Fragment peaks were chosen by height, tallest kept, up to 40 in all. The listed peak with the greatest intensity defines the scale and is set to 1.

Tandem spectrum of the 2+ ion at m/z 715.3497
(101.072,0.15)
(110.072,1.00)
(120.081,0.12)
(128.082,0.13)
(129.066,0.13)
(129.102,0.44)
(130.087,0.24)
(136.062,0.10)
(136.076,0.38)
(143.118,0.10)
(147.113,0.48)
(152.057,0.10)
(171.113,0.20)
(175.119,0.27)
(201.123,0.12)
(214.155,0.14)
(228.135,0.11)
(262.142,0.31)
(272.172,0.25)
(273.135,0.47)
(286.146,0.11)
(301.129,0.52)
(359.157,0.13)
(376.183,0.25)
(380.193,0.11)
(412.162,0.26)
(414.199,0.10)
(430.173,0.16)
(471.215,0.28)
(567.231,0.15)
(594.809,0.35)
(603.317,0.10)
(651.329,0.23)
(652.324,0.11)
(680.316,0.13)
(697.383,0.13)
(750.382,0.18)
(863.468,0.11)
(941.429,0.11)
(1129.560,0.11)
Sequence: HYEHLFNINDK, probability 99%
Mods: none
Theoretical neutral mass: 1428.6786 Da
Error: +4.4 ppm
Backbone bonds with an ion: 9 of 10
From protein: Mitochondrial import inner membrane translocase subunit tim-16 (F45G2.8, O62250)
Protein positions: 85-95
Organism: Caenorhabditis elegans
Observed mass: 1428.685 Da
Residues the ladder does not order: H1-Y2
Ions assigned:
(101.072,0.15) (?)
(110.072,1.00) (imm H)
(120.081,0.12) (imm F)
(128.082,0.13) (?)
(129.066,0.13) (?)
(129.102,0.44) (y1-H2O)
(130.087,0.24) (y1-NH3)
(136.062,0.10) (?)
(136.076,0.38) (imm Y)
(143.118,0.10) (?)
(147.113,0.48) (y1)
(152.057,0.10) (?)
(171.113,0.20) (?)
(175.119,0.27) (?)
(201.123,0.12) (?)
(214.155,0.14) (?)
(228.135,0.11) (int. NI)
(262.142,0.31) (y2)
(272.172,0.25) (?)
(273.135,0.47) (a2)
(286.146,0.11) (?)
(301.129,0.52) (b2)
(359.157,0.13) (y3-NH3)
(376.183,0.25) (y3)
(380.193,0.11) (int. EHL)
(412.162,0.26) (b3-H2O)
(414.199,0.10) (b6^2)
(430.173,0.16) (b3)
(471.215,0.28) (b7^2)
(567.231,0.15) (b4)
(594.809,0.35) (?)
(603.317,0.10) (y5)
(651.329,0.23) (?)
(652.324,0.11) (a5)
(680.316,0.13) (b5)
(697.383,0.13) (?)
(750.382,0.18) (y6)
(863.468,0.11) (y7)
(941.429,0.11) (b7)
(1129.560,0.11) (y9)

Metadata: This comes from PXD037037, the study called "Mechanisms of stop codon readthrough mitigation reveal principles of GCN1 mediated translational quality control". Organisms in this study: Caenorhabditis elegans and Homo sapiens. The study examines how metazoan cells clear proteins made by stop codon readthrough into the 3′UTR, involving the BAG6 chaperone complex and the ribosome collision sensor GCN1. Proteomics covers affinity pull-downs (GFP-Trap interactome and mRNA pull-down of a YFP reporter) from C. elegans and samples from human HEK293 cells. Digestion: trypsin. Spectra from Q Exactive HF, fragmentation method HCD.